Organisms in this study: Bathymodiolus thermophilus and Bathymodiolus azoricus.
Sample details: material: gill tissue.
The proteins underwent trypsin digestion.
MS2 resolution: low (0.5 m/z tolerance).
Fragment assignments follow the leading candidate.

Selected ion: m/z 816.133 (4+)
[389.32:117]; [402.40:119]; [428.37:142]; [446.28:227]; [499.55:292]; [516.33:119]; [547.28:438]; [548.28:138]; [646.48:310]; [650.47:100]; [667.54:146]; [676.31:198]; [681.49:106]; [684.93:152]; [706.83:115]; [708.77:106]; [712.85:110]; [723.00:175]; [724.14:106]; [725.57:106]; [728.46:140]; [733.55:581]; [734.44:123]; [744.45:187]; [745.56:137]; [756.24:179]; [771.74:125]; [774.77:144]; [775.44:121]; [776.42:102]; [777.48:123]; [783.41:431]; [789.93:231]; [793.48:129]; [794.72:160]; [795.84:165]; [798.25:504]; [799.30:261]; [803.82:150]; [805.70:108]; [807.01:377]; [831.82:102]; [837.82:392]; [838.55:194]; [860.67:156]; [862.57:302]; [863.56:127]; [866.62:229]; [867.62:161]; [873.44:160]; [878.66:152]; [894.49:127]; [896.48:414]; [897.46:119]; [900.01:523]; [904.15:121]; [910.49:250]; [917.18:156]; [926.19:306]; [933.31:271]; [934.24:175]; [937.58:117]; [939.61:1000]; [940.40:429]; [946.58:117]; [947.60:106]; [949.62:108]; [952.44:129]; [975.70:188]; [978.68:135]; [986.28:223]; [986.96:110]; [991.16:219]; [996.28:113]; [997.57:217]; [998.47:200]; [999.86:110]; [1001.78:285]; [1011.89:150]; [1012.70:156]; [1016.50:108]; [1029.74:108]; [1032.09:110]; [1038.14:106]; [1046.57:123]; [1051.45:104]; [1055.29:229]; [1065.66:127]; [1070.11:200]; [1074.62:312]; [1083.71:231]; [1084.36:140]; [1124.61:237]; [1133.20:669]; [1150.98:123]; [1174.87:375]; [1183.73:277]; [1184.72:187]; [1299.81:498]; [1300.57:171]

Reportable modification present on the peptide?
No, nothing to report.

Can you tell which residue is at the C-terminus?
Lysine, K.

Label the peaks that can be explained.
389.32 → y4+
446.28 → y5+ +G
547.28 → y6+ +T
646.48 → y7+ +V
733.55 → y8+ +S
896.48 → y9+ +Y
997.57 → y10+ +T
986.28 → y20++
516.33 → b5+
933.31 → b18++
1083.71 → b21++ +DEG
1133.20 → b22++ +V
1183.73 → b23++ +T
1299.81 → b25-H2O++
1074.62 → b10-H2O+ or b21-H2O++
548.28 → y6+ 13C
734.44 → y8+ 13C
897.46 → y9+ 13C

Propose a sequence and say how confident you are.
VETSVQVYDAQATDGGDKDEGVTYSVTGGANK [almost certain, 99%]

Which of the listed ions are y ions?
y4, y5, y6, y7, y8, y9, y10 and y20.

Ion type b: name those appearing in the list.
b5, b18, b21, b22 and b23.